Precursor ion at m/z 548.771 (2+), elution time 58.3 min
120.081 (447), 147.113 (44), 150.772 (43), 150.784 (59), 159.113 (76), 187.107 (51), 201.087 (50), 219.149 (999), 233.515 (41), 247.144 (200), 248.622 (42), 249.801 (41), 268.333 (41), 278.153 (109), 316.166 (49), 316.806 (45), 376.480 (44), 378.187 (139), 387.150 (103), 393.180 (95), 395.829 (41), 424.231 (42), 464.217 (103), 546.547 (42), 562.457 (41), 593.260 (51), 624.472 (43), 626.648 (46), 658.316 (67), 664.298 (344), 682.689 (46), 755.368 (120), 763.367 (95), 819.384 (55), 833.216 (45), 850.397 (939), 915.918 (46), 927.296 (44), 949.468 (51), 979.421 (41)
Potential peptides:
1) FVSVAEADMK [99%]
Molecular formula: C48H77N11O16S | Share of listed intensity explained: 77% | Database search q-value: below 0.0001 | Observed mass: 1095.527 Da
Fragment ions: 219.149 is a2, 850.397 is y8, 120.081 is imm. F, 664.298 is y6, 247.144 is b2, 278.153 is y2, 387.150 is int AEAD, 464.217 is y4, 763.367 is y7, 393.180 is y3, 159.113 is int VS-CO, 819.384 is b8, 593.260 is y5, 949.468 is y9, 187.107 is int VS, 201.087 is int AE, 316.166 is b3-H2O, 147.113 is y1

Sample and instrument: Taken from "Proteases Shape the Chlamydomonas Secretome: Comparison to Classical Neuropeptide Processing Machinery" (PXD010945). Sample from Chlamydomonas reinhardtii. Experimental condition: material: soluble secretome of mating gametes; extract: SDS-PAGE gel slice, tryptic digest. Proteins were cut into peptides with trypsin. MS used: Orbitrap Fusion.